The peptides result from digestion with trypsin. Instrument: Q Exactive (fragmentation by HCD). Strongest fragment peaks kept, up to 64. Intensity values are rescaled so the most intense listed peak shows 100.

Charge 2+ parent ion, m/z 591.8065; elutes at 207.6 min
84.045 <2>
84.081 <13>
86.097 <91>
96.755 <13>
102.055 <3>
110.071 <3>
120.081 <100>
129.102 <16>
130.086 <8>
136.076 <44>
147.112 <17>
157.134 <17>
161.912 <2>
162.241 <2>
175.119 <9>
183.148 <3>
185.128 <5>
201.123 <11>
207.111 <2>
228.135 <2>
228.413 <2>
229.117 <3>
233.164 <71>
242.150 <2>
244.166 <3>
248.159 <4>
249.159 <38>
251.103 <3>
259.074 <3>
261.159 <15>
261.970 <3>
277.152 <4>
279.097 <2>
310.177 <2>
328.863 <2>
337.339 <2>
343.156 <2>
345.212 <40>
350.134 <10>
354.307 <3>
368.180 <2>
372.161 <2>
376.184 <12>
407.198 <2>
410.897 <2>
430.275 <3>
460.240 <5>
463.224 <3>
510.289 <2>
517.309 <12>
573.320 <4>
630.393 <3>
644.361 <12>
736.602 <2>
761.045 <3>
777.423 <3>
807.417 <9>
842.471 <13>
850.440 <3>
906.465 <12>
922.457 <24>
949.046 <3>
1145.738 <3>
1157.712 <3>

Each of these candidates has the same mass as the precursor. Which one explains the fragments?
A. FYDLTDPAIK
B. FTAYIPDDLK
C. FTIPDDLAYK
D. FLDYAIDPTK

D: FLDYAIDPTK.

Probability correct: 99%
Explained peaks:
m/z 120.081: immonium F
m/z 86.097: immonium L/I
m/z 233.164: a2
m/z 136.076: immonium Y
m/z 345.212: y3
m/z 922.457: y8
m/z 147.112: y1
m/z 157.134: int. AI-CO
m/z 129.102: y1-H2O
m/z 261.159: b2
m/z 84.081: immonium K-NH3
m/z 376.184: b3
m/z 644.361: y6
m/z 201.123: int. LD-CO
m/z 350.134: int. DYA
m/z 807.417: y7
m/z 130.086: y1-NH3
m/z 460.240: y4
m/z 185.128: int. AI
m/z 573.320: y5
m/z 248.159: y2
m/z 251.103: int. DY-CO
m/z 229.117: int. LD
m/z 279.097: int. DY